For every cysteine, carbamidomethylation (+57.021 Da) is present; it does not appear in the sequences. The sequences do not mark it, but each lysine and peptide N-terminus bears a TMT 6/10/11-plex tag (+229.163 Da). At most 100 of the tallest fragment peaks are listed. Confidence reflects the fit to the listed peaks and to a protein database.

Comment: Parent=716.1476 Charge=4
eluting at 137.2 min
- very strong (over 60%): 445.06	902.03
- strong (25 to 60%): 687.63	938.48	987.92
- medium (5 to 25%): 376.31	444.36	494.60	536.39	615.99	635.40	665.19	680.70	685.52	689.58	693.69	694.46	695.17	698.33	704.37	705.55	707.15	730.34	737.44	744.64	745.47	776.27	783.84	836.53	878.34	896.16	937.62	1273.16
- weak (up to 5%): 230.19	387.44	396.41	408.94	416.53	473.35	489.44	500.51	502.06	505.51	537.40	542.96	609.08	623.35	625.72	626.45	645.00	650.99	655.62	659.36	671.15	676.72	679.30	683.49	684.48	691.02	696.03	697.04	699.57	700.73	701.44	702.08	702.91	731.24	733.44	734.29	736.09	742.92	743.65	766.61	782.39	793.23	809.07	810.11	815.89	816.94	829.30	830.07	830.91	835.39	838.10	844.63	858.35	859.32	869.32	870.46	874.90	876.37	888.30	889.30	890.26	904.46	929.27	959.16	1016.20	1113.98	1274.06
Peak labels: {"b(3)^2": 445.06, "y(12)^2": 987.92, "y(7)^2 or b(7)^2": 687.63, "y(11)^2": 938.48, "b(4)^2": 494.60, "b(8)^2 or y(8)^2": 744.64, "y(2)": 536.39, "y(3)": 635.40, "y(1)": 376.31, "y(4)": 782.39, "y(2) iso1": 537.40}
Best hit: WKDVPCEDKFSFVCK - highly likely
Mods: only the fixed ones; Elemental formula: C120[13C]16H209N25[15N]4O33S2; Share of listed intensity explained: 34%; Bond coverage: 6 of 14; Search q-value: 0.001; Source protein: Lithostathine-1-alpha (REG1A, P05451); Organism: Homo sapiens; Residues whose order the peaks leave open: W1-D3, P5-S11

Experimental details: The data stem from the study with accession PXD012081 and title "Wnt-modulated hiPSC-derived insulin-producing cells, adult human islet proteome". This one is from Homo sapiens. Recorded for this sample: run type: fraction series; material: hiPSC-derived pancreatic endocrine cells and adult pancreatic islets (mixed in TMT pool); extract: basic pH reversed-phase peptide fraction. Peptides were generated by digestion with trypsin. Data were collected with CID fragmentation on Orbitrap Fusion. The fragment scans are low resolution (about ±0.5 m/z).